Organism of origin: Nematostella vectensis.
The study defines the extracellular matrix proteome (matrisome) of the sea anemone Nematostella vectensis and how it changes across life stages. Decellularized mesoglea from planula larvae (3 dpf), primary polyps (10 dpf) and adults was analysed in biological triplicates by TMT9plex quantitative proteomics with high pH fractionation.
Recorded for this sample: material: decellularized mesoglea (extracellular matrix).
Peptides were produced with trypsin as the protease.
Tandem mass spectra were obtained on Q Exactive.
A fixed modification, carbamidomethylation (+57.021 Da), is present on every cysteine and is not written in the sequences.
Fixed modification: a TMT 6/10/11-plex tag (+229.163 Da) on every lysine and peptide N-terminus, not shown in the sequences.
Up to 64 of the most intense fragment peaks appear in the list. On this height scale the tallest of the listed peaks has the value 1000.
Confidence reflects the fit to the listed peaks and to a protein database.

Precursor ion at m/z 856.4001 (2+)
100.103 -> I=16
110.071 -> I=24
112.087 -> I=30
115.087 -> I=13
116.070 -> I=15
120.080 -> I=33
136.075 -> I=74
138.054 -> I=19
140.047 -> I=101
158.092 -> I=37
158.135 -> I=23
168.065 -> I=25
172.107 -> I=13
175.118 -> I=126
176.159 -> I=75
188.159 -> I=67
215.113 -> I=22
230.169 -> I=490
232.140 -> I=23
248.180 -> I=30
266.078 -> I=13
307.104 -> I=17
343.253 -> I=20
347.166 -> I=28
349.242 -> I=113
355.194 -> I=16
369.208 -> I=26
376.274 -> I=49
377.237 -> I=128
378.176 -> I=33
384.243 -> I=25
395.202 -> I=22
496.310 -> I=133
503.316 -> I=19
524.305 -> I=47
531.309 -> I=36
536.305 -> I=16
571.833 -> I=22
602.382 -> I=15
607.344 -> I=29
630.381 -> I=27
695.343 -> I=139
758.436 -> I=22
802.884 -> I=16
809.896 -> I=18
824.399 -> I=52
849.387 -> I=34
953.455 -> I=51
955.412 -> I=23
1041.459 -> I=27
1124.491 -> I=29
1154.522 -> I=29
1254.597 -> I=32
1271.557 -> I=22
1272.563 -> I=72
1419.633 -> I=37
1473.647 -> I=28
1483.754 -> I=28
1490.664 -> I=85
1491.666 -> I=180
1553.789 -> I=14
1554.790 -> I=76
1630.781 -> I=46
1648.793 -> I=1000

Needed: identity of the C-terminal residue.
Arginine (R)

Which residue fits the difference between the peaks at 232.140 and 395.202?
The separation is 163.062, consistent with tyrosine (Y) at residue mass 163.063.

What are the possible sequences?
FFM[Oxidation]SGSDSNVYGR (near certain)

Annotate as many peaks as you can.
112.087  Imm-R-NH3
120.080  Imm-F
136.075  Imm-Y
158.092  y1-NH3
175.118  y1
215.113  y2-NH3
230.169  tag ion
232.140  y2
349.242  a1
377.237  b1
378.176  y3-NH3
395.202  y3
496.310  a2
524.305  b2
607.344  b3-CH4SO
695.343  y6
824.399  parent-CH4SO++
953.455  b7-CH4SO
1041.459  y10
1124.491  y11-CH4SO
1154.522  b9-CH4SO
1271.557  y12-CH4SO

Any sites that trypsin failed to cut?
Count: 0.

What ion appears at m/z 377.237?
The peak at m/z 377.237 comes from b1, that is, the first residue (F), charge 1+.